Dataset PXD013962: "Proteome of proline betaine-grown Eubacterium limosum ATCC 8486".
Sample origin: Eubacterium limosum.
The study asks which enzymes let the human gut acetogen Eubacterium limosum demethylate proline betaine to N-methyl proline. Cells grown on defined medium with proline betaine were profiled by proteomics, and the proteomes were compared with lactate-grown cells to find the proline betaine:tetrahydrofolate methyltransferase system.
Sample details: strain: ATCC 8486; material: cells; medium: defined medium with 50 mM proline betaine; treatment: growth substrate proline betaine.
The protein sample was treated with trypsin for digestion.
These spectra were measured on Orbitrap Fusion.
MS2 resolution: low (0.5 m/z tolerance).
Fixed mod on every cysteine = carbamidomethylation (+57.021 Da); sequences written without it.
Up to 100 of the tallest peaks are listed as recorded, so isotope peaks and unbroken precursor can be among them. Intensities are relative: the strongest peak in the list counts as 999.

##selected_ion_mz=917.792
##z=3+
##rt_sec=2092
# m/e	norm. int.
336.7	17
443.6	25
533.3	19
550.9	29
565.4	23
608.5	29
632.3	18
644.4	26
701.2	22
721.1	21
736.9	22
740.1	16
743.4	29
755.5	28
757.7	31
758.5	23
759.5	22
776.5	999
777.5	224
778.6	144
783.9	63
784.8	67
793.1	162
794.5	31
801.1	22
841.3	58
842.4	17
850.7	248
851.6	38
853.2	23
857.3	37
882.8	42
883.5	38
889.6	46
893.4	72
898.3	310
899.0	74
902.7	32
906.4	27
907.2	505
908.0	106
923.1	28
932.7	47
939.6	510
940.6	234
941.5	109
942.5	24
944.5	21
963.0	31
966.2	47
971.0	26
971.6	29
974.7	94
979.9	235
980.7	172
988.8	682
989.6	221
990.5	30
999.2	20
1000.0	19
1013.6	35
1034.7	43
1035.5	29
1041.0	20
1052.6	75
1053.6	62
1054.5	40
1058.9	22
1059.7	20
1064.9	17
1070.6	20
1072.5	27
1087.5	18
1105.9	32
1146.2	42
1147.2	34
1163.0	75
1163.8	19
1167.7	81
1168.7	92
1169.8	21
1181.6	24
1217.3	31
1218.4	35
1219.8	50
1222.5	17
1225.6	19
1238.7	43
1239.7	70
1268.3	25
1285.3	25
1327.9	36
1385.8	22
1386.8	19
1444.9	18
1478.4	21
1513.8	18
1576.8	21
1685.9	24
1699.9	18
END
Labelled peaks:
608.5: y6
755.5: b8
776.5: y8
793.1: b15²⁺
794.5: b9-H2O
850.7: b16²⁺
898.3: b17-H2O²⁺
907.2: b17²⁺
939.6: y9
940.6: y9 13C
979.9: b18-H2O²⁺ or b18-NH3²⁺
988.8: b18²⁺
999.2: y18²⁺
1146.2: b21²⁺
1167.7: y11
1217.3: b23²⁺
1238.7: y12
1513.8: b14
1699.9: b16
Rank 1: SNLLNAAAGEKEEWADLYPAFAATAK, near certain, 98%
Elemental formula: C124H187N31O40
Theoretical neutral mass: 2750.3552 Da
Matched intensity: 55%
Observed mass: 2750.354 Da